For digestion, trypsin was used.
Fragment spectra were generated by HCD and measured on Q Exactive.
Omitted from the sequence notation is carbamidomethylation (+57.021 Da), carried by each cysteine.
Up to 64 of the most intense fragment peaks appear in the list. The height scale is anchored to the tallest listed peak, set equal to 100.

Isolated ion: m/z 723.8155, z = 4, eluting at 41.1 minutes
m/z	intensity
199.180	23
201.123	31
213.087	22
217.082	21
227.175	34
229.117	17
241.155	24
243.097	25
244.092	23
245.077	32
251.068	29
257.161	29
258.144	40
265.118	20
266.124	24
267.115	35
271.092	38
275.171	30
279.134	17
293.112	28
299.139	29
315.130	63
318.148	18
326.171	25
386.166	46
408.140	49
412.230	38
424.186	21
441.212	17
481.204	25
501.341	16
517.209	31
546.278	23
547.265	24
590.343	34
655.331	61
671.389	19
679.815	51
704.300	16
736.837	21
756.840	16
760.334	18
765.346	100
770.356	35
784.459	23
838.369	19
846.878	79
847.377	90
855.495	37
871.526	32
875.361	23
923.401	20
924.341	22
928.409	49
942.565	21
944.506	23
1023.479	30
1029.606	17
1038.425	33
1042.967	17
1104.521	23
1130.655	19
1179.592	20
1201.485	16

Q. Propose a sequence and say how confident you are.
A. ADQAMYEDLYYGNPYRGDN(+0.98)GWHQK, 99%

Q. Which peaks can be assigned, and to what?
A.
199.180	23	?
201.123	31	?
213.087	22	?
217.082	21	?
227.175	34	?
229.117	17	?
241.155	24	?
243.097	25	?
244.092	23	?
245.077	32	?
251.068	29	?
257.161	29	y2-H2O
258.144	40	y2-NH3
265.118	20	?
266.124	24	?
267.115	35	?
271.092	38	?
275.171	30	y2
279.134	17	?
293.112	28	?
299.139	29	?
315.130	63	b3
318.148	18	?
326.171	25	?
386.166	46	b4
408.140	49	internal YED
412.230	38	y3
424.186	21	?
441.212	17	?
481.204	25	?
501.341	16	?
517.209	31	b5
546.278	23	?
547.265	24	?
590.343	34	?
655.331	61	y5
671.389	19	?
679.815	51	y11^2
704.300	16	internal PYRGDN(+0.98)
736.837	21	y12^2
756.840	16	y13-NH3^2
760.334	18	?
765.346	100	y13^2
770.356	35	y6
784.459	23	?
838.369	19	y14-NH3^2
846.878	79	y14^2
847.377	90	y14^2 13C
855.495	37	?
871.526	32	?
875.361	23	?
923.401	20	?
924.341	22	b8
928.409	49	y15^2
942.565	21	?
944.506	23	?
1023.479	30	?
1029.606	17	?
1038.425	33	?
1042.967	17	?
1104.521	23	?
1130.655	19	?
1179.592	20	?
1201.485	16	?